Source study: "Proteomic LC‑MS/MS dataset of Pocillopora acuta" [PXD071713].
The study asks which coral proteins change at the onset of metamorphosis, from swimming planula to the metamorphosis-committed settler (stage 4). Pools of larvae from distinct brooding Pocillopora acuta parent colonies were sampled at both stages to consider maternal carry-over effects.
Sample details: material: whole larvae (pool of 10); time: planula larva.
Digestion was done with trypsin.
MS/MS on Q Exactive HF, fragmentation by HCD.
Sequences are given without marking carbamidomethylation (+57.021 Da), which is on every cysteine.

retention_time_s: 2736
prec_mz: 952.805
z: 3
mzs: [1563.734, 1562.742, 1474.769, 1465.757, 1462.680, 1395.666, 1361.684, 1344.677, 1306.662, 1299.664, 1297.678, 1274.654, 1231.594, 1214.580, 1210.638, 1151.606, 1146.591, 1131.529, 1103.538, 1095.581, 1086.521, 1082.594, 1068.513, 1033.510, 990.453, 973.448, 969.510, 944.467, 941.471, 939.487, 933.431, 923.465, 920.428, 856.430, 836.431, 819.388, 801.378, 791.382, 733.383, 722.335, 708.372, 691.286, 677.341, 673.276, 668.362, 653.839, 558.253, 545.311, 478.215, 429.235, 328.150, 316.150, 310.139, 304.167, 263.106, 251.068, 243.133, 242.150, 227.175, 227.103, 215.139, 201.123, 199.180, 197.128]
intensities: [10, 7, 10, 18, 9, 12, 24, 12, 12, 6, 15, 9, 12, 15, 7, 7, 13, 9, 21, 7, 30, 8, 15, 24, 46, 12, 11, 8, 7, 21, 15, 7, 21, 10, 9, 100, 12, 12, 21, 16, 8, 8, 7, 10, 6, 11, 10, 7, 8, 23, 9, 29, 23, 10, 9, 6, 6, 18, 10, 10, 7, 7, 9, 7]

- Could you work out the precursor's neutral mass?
  M = (m/z − 1.00728) × 3 = 2855.393 Da.

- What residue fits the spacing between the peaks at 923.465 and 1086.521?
  A residue mass of 163.063, that of tyrosine (Y), matches the observed gap of 163.056.

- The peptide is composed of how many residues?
  25 amino acid residues.

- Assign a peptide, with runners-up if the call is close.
  FGVIQYQSYPETVIQLGNPPFTDDK
Probability: 0.99

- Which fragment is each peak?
  y4 478.215; y6 722.335; y7 819.388; y8 933.431; y9 990.453; y10 1103.538; y11 1231.594; y12 1344.677; b3 304.167; b5 545.311; b6 708.372; b7 836.431; b8 923.465; b9 1086.521; y7-H2O 801.378; y11-NH3 1214.580; b9-H2O 1068.513; b12-H2O 1395.666; int(PET-H2O) 310.139; int(PET) 328.150; int(PPFTD) 558.253; int(PETVIQ) 668.362

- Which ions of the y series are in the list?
  y4, y6, y7, y8, y9, y10, y11 and y12.